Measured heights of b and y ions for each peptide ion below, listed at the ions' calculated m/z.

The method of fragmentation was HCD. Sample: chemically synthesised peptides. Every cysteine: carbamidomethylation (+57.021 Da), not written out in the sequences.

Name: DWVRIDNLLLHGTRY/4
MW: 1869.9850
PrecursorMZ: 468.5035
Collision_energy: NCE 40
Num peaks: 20
182.081 32 y1
279.145 23 b4²⁺
302.114 169 b2
317.159 951 y5²⁺
338.182 31 y2
373.701 156 y6²⁺
430.243 52 y7²⁺
439.230 79 y3
486.785 18 y8²⁺
490.944 37 y12³⁺
496.251 999 y4
523.967 145 y13³⁺
543.806 10 y9²⁺
557.283 45 b4
601.320 16 y10²⁺
633.310 880 y5
670.367 27 b5
746.394 485 y6
859.478 107 y7
899.437 31 b7

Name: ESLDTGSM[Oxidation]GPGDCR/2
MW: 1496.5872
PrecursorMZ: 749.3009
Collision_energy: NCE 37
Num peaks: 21
175.119 83 y1
217.082 261 b2
330.166 45 b3
335.150 999 y2
404.657 22 y7²⁺
445.193 24 b4
448.173 11 y8²⁺
450.177 48 y3
476.684 6 y9²⁺
507.198 50 y4
527.208 11 y10²⁺
546.241 5 b5
604.251 298 y5
661.272 610 y6
690.294 10 b7
808.308 98 y7
895.340 83 y8
952.361 188 y9
1053.409 106 y10
1168.436 88 y11
1281.520 10 y12

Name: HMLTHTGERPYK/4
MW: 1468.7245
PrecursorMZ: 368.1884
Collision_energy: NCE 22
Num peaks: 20
147.113 79 y1
269.107 183 b2
282.169 28 y4²⁺
310.176 20 y2
310.652 326 b5²⁺
329.838 219 y8³⁺
355.175 109 b9³⁺
361.176 110 b6²⁺
375.201 320 y6²⁺
382.191 115 b3
401.216 97 y10³⁺
407.229 62 y3
425.725 999 y7²⁺
441.880 510 b11³⁺
444.896 222 y11³⁺
483.238 185 b4
494.254 229 y8²⁺
544.778 160 y9²⁺
601.320 85 y10²⁺
749.394 59 y6

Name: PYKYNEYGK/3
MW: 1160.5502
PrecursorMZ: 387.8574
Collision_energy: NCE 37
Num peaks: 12
147.113 439 y1
195.113 38 b3²⁺
204.134 999 y2
261.123 232 b2
367.198 733 y3
451.224 38 y7²⁺
496.240 153 y4
552.282 189 b4
610.283 195 y5
773.346 358 y6
795.367 22 b6
901.441 61 y7

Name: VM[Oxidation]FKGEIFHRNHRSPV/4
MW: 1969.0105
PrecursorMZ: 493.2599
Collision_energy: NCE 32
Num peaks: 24
118.086 101 y1
215.139 230 y2
247.111 58 b2
334.850 29 y8³⁺
354.673 25 b6²⁺
383.872 83 y9³⁺
421.567 59 y10³⁺
433.241 56 y7²⁺
483.588 82 y12³⁺
501.771 303 y8²⁺
526.287 240 y13³⁺
575.305 920 y9²⁺
575.310 920 y14³⁺
579.296 43 b5
585.967 28 b14³⁺
595.331 60 y5
618.318 71 b15³⁺
624.321 870 y15³⁺
631.847 226 y10²⁺
696.368 82 y11²⁺
708.339 69 b6
724.879 999 y12²⁺
788.926 248 y13²⁺
862.461 45 y14²⁺

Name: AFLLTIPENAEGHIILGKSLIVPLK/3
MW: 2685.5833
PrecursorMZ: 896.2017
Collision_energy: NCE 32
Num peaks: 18
147.113 78 y1
219.113 386 b2
260.197 32 y2
332.197 396 b3
357.250 586 y3
445.281 65 b4
456.318 131 y4
546.329 95 b5
769.518 27 y7
901.549 63 y17²⁺
954.635 70 y9
1014.596 999 y19²⁺
1067.719 60 y10
1071.138 170 y20²⁺
1121.662 173 y21²⁺
1178.204 40 y22²⁺
1180.803 79 y11
1487.967 36 y14